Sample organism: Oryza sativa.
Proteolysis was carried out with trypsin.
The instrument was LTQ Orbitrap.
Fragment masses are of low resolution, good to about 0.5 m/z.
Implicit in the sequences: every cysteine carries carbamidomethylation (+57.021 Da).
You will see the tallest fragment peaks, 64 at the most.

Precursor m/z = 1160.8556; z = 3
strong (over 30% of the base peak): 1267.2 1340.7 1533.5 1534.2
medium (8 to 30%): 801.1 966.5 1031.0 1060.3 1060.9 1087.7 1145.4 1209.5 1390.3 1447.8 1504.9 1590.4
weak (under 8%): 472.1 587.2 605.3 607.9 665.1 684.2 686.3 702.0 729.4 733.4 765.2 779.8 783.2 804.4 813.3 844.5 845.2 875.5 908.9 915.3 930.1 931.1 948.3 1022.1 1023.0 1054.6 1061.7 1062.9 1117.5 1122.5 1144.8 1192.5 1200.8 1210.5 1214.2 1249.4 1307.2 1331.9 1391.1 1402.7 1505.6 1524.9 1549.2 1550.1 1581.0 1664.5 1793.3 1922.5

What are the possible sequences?
DGELGDDVFDEDLEDEETENPELAAKPVYVK (prob. 99%)

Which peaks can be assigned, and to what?
mz,ion
472.1,b(5)
587.2,b(6)
605.3,y(5)
607.9,y(11)^2
665.1,y(12)^2
684.2,b(7)-H2O
729.4,y(13)^2
733.4,y(6)
779.8,y(14)^2
783.2,b(8)-H2O
804.4,y(7)
844.5,y(15)^2
875.5,y(8)
908.9,y(16)^2
948.3,b(9)
966.5,y(17)^2
1031.0,y(18)^2
1060.9,y(28)^3
1087.7,y(19)^2
1145.4,y(20)^2
1192.5,b(11)
1209.5,y(21)^2
1267.2,y(22)^2
1340.7,y(23)^2
1390.3,y(24)^2
1447.8,y(25)^2
1504.9,y(26)^2
1524.9,y(27)-H2O^2
1533.5,y(27)^2
1590.4,y(28)^2

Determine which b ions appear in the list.
b5, b6, b9 and b11.